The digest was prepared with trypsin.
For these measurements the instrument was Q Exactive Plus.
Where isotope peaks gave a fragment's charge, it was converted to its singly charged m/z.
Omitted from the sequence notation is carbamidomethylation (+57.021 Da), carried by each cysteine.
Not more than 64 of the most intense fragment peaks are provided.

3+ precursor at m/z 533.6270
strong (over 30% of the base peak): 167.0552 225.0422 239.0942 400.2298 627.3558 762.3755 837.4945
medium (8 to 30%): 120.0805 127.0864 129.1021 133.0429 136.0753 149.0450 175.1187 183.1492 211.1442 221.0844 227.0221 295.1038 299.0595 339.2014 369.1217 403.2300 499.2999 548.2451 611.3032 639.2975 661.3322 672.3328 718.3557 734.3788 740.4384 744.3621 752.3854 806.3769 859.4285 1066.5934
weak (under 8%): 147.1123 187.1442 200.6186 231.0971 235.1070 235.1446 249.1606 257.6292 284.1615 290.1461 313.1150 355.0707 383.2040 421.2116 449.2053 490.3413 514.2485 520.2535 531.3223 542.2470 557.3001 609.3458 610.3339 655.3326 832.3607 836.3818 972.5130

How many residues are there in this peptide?
13 amino acid residues.

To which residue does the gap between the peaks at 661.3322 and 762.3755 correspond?
The peaks are 101.0433 apart, matching threonine (T) with residue mass 101.0477.

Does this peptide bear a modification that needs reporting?
Negative.

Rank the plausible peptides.
FRDEITPIQVPQR
Est. probability: 0.99

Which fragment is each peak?
| m/z | ion |
|---|---|
| 120.08 | imm. F |
| 175.12 | y1 |
| 200.62 | y3++ |
| 339.20 | PIQ internal |
| 383.20 | y3-NH3 |
| 400.23 | y3 |
| 421.21 | b7-H2O++ |
| 499.30 | y4 |
| 520.25 | a4 |
| 548.25 | b4 |
| 610.33 | y5-NH3 |
| 627.36 | y5 |
| 661.33 | b5 |
| 734.38 | a6 |
| 740.44 | y6 |
| 744.36 | b6-H2O |
| 762.38 | b6 |
| 837.49 | y7 |
| 859.43 | b7 |
| 972.51 | b8 |

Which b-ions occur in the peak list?
b4, b5, b6, b7 and b8.

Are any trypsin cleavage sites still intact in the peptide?
Number missed: 1, directly after R2.

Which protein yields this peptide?
Acetyl-CoA acetyltransferase (atoB, Q9I2A8), residues 195 to 207.

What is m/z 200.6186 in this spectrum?
That peak, m/z 200.6186, is y3++: the last 3 residues (PQR), charge 2+.